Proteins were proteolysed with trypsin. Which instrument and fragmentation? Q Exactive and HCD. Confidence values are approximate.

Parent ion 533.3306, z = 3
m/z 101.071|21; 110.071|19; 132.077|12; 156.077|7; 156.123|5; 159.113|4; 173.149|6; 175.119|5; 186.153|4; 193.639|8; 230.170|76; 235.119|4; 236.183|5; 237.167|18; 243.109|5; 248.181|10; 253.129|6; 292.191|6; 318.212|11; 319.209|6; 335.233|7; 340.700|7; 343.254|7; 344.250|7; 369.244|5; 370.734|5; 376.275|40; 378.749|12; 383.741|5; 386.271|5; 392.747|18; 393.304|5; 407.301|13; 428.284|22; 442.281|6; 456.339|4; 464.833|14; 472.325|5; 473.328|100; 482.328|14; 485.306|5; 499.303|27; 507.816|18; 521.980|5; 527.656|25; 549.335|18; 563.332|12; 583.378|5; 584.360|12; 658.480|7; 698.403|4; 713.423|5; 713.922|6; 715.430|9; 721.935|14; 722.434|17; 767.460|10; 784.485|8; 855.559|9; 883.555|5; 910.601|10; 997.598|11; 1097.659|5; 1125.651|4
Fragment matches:
376.28: y1 +K(tmt)
473.33: y2 +P
237.17: y2^2+
715.43: y4 +NQ
386.27: b1 +(tmt)-R
193.64: b1^2+
784.49: b5
392.75: b5^2+
883.56: b6 +V
442.28: b6^2+
997.60: b7 +N
499.30: b7^2+
1125.65: b8 +Q
563.33: b8^2+
583.38: y3-H2O
584.36: y3-NH3
698.40: y4-NH3
482.33: b2-NH3
767.46: b5-NH3
383.74: b5-H2O^2+
855.56: a6
1097.66: a8
527.66: prec-NH3^3+
243.11: internal-NQ
101.07: Q immonium
230.17: tag ion
Best hit: (tmt)-RLPTSVNQPK(tmt)
Estimated confidence: high
Modified residues: a TMT 6/10/11-plex tag on the N-terminus and a TMT 6/10/11-plex tag on K10 | Explained intensity: 58% | Order taken from the database: L2-S5